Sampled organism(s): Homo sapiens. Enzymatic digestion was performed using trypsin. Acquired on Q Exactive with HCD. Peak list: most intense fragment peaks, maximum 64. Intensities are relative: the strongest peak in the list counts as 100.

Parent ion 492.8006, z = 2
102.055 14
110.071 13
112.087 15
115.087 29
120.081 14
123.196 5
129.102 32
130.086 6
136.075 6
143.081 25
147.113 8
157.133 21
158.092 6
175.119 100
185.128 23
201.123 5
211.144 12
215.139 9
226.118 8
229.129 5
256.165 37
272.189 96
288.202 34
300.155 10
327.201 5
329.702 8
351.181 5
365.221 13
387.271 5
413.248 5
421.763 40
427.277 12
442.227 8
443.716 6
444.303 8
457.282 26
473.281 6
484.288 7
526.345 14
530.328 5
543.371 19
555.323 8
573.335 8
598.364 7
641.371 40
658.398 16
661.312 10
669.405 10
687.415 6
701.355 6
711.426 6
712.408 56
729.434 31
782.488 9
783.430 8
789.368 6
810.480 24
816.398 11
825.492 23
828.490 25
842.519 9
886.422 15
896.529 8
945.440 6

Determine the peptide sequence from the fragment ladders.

The neutral mass is 983.587 Da for the 2+ precursor at m/z 492.8006.

Here is the y series, read from the C-terminus and starting from water plus a proton (19.018):
y1 175.119: +156.101 = R
y3 444.303: +269.184 = a gap consistent with L/I + R
y4 543.371: +99.068 = V
y5 658.398: +115.027 = D
y6 729.434: +71.036 = A
y7 842.519: +113.085 = L/I
Mass difference, last y ion to MH+: 142.07 = a mass that would fit A + A

Reading from the N-terminal end, the b series starts at a proton (1.007):
b2 143.081: +142.074 = a mass that would fit A + A
b3 256.165: +113.084 = L/I
b4 327.201: +71.036 = A
b5 442.227: +115.026 = D
b(n) 810.480: +368.253 = an unread stretch
From the final b ion to the full peptide (MH+, water subtracted): 156.10 = R

Sequence with mass gaps: [142.074]LADV[269.184]R. Any L could be I.

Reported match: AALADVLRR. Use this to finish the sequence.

142.074 = AA (calculated 142.074)
269.184 = LR (calculated 269.185)
Total: 983.588 Da calculated, 983.587 Da from the precursor.

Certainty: 99%
Annotated peaks: 175.12 y(1) +R, 444.30 y(3) +LR, 543.37 y(4) +V, 272.19 y(4)++, 658.40 y(5) +D, 329.70 y(5)++, 729.43 y(6) +A, 365.22 y(6)++, 842.52 y(7) +L, 421.76 y(7)++, 457.28 y(8)++ +A, 143.08 b(2) +AA, 256.17 b(3) +L, 327.20 b(4) +A, 442.23 b(5) +D, 810.48 b(8) +VLR, 158.09 y(1)-NH3, 427.28 y(3)-NH3, 526.35 y(4)-NH3, 641.37 y(5)-NH3, 711.43 y(6)-H2O, 712.41 y(6)-NH3, 825.49 y(7)-NH3, 413.25 y(7)-NH3++, 896.53 y(8)-NH3, 115.09 a(2), 782.49 a(8), 484.29 p-NH3++, 157.13 int(AL-CO), 185.13 int(AL), 300.16 int(LAD), 112.09 immonium R-NH3